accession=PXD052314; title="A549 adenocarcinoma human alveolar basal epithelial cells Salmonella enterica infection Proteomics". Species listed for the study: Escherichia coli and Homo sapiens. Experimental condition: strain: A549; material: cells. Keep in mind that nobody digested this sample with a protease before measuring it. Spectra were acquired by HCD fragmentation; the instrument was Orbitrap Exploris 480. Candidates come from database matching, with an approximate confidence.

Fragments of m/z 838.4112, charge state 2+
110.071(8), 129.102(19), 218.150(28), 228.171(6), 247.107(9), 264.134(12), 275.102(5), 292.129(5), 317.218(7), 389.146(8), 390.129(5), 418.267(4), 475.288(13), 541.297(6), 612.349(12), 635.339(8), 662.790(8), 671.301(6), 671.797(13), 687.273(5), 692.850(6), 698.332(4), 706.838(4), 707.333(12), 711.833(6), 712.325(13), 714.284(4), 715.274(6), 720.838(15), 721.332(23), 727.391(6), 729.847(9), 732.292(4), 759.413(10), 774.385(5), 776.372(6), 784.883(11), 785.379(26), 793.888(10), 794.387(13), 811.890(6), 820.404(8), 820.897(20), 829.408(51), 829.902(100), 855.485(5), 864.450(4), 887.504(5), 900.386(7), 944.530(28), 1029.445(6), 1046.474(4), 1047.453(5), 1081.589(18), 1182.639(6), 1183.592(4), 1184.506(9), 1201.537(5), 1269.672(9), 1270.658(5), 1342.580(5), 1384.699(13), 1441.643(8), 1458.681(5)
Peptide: QYDSTHGKFHGTVKA
Match confidence: very high, 99%
Modified residues: none | Matched intensity: 79% | Backbone bonds with an ion: 14 of 14 | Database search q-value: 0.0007 | Source protein: Glyceraldehyde-3-phosphate dehydrogenase (GAPDH, P04406) | Residues: 48-62 | Organism: Homo sapiens | Order taken from the database: none
Peaks accounted for:
110.071(8) imm. H, 129.102(19) unknown, 218.150(28) y(2), 228.171(6) int VK, 247.107(9) unknown, 264.134(12) a(2), 275.102(5) b(2)-NH3, 292.129(5) b(2), 317.218(7) y(3), 389.146(8) b(3)-H2O, 390.129(5) b(3)-NH3, 418.267(4) y(4), 475.288(13) y(5), 541.297(6) y(10) 2+, 612.349(12) y(6), 635.339(8) y(12) 2+, 662.790(8) unknown, 671.301(6) b(12)-H2O 2+, 671.797(13) b(12)-NH3 2+, 687.273(5) unknown, 692.850(6) y(13) 2+, 698.332(4) unknown, 706.838(4) unknown, 707.333(12) unknown, 711.833(6) unknown, 712.325(13) unknown, 714.284(4) b(6)-H2O, 715.274(6) b(6)-NH3, 720.838(15) b(13)-H2O 2+, 721.332(23) b(13)-NH3 2+, 727.391(6) unknown, 729.847(9) b(13) 2+, 732.292(4) b(6), 759.413(10) y(7), 774.385(5) y(14) 2+, 776.372(6) unknown, 784.883(11) b(14)-H2O 2+, 785.379(26) b(14)-NH3 2+, 793.888(10) b(14) 2+, 794.387(13) b(14) 2+ 13C, 811.890(6) unknown, 820.404(8) unknown, 820.897(20) unknown, 829.408(51) parent-H2O 2+, 829.902(100) parent-NH3 2+, 855.485(5) unknown, 864.450(4) unknown, 887.504(5) y(8), 900.386(7) b(8)-NH3, 944.530(28) y(9), 1029.445(6) unknown, 1046.474(4) b(9)-H2O, 1047.453(5) b(9)-NH3, 1081.589(18) y(10), 1182.639(6) y(11), 1183.592(4) unknown, 1184.506(9) b(10)-NH3, 1201.537(5) b(10), 1269.672(9) y(12), 1270.658(5) unknown, 1342.580(5) b(12)-NH3, 1384.699(13) y(13), 1441.643(8) b(13)-NH3, 1458.681(5) b(13)